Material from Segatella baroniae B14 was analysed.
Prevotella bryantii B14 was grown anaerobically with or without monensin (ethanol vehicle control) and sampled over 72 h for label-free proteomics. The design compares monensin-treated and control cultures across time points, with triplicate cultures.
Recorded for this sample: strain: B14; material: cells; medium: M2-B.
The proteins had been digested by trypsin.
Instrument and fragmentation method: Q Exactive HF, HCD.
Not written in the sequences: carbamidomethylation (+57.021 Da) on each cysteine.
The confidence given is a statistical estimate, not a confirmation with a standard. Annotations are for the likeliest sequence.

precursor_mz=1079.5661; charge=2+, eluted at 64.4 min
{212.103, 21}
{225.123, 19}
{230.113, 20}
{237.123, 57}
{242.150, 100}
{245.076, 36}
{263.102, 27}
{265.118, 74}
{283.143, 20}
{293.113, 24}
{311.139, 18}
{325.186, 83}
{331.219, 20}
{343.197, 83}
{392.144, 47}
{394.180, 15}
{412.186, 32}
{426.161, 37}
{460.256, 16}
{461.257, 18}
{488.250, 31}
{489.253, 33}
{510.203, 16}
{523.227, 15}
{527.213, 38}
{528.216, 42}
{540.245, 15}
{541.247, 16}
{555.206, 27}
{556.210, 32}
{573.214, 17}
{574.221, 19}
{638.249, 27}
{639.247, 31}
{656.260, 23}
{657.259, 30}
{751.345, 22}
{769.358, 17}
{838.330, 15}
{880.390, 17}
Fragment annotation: b2-H2O+ (212.103); b2+ (230.113); y2+ (331.219)
Sequences that fit:
1. TQELAPGQSQILTMTIDRR, weak
Precursor neutral mass: 2157.118 Da